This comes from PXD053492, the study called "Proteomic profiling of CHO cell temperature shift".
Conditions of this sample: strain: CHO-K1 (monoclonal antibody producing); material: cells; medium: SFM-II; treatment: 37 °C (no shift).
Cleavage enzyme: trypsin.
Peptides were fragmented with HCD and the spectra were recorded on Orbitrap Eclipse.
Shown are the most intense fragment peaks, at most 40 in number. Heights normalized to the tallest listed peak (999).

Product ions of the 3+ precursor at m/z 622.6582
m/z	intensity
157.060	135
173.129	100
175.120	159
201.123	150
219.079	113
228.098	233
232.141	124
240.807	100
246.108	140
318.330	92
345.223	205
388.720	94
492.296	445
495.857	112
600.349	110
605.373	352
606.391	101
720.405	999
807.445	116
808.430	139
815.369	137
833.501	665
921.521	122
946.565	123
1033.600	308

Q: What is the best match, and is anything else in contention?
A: SSALDDPFSILDLFLGR
ID confidence: secure, 99%

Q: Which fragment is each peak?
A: {"b2-H2O": 157.060, "int. SI-CO": 173.129, "y1": 175.120, "int. SI": 201.123, "b3-H2O": 228.098, "y2": 232.141, "b3": 246.108, "y3": 345.223, "y4": 492.296, "y5": 605.373, "y6": 720.405, "b8-H2O": 815.369, "y7": 833.501, "y8": 946.565, "y9": 1033.600}

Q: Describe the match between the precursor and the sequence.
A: Theoretical m/z = 622.6596, thus error = -2.3 ppm.